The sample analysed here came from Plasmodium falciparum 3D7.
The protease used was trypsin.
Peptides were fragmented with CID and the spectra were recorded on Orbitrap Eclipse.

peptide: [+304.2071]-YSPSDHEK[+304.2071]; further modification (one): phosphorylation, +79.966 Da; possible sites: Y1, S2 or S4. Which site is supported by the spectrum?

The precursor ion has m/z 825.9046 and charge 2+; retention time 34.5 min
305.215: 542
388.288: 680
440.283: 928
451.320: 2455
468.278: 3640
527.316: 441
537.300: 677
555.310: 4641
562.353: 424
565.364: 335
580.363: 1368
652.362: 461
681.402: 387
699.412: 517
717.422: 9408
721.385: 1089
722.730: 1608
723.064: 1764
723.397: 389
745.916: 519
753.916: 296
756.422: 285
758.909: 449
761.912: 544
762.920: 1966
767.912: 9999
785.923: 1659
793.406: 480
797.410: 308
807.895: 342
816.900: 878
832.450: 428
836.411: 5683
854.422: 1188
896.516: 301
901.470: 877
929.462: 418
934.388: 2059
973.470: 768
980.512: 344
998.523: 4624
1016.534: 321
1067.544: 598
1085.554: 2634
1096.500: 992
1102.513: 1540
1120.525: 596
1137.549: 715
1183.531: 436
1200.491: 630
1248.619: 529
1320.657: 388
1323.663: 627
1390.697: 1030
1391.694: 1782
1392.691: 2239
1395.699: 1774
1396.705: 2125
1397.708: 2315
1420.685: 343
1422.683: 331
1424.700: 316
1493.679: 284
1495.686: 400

site: S4 | peptide: [+304.2071]-YSPS[+79.9663]DHEK[+304.2071]. b2 at 555.310, b3 at 652.362 and y6 at 1096.500 can be matched with the modification on S4, but not with it on S2. Agreement with b1 at 468.278, b2 at 555.310 and y6 at 1096.500 is found for S4 but not for Y1.

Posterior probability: 99%
Assigned peaks: 451.320 y1 +K[+304.2071], 580.363 y2 +E, 717.422 y3 +H, 832.450 y4 +D, 1096.500 y6 +PS[+79.9663], 1183.531 y7 +S, 468.278 b1 +[+304.2071]-Y, 555.310 b2 +S, 652.362 b3 +P, 934.388 b5 +S[+79.9663]D, 1200.491 b7 +HE, 562.353 y2-H2O, 699.412 y3-H2O, 901.470 y5-H3PO4, 998.523 y6-H3PO4, 1085.554 y7-H3PO4, 537.300 b2-H2O, 721.385 b4-H3PO4, 836.411 b5-H3PO4, 973.470 b6-H3PO4, 1102.513 b7-H3PO4, 440.283 a1, 527.316 a2, 816.900 precursor-H2O^2, 305.215 whole tag